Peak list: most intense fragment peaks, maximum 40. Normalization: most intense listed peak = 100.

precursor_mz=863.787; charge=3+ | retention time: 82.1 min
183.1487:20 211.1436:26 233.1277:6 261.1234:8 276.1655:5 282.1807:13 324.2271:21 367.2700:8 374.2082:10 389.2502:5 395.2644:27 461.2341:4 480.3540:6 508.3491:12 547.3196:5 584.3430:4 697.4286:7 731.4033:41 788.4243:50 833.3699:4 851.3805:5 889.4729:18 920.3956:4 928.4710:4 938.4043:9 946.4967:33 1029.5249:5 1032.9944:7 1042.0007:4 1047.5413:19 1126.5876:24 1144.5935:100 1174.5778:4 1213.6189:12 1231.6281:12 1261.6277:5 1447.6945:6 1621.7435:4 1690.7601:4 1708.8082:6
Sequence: ALPILPYLSSSSESPTGTGPSSALTR - very high, 99%
Molecular formula: C113H185N29O40
Share of listed intensity explained: 91%
Cleavages seen: 15 of 25
Protein match: NAD(+) diphosphatase (SMACR_06704, A0A8S8ZWD5)
Species: Sordaria macrospora
Order taken from the database: A1-P3, P6-L8, S12-E13, P20-S21, S22-A23, T25-R26
Identified fragments: 183.1487 is int. LP-CO, 211.1436 is int. LP, 233.1277 is int. PY-CO, 261.1234 is int. PY, 276.1655 is y2, 282.1807 is b3, 324.2271 is int. LPI, 367.2700 is a4, 374.2082 is int. LPY, 389.2502 is y3, 395.2644 is b4, 480.3540 is a5, 508.3491 is b5, 547.3196 is y5, 584.3430 is int. PILPY, 697.4286 is int. PILPYL, 731.4033 is y7, 788.4243 is y8, 889.4729 is y9, 946.4967 is y10, 1029.5249 is y11-H2O, 1032.9944 is y21-NH3++, 1047.5413 is y11, 1126.5876 is y12-H2O, 1144.5935 is y12, 1213.6189 is y13-H2O, 1231.6281 is y13, 1447.6945 is y15, 1708.8082 is y18

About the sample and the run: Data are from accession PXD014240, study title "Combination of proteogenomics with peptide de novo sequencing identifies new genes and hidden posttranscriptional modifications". The sample was taken from Sordaria macrospora. Conditions of this sample: strain: R19027 (wild type); genotype: wild type; genome: PRJNA391581; material: mycelium; time: 7 days; medium: BMM liquid medium; method: trypsin digestion, pH 8. Protease: trypsin.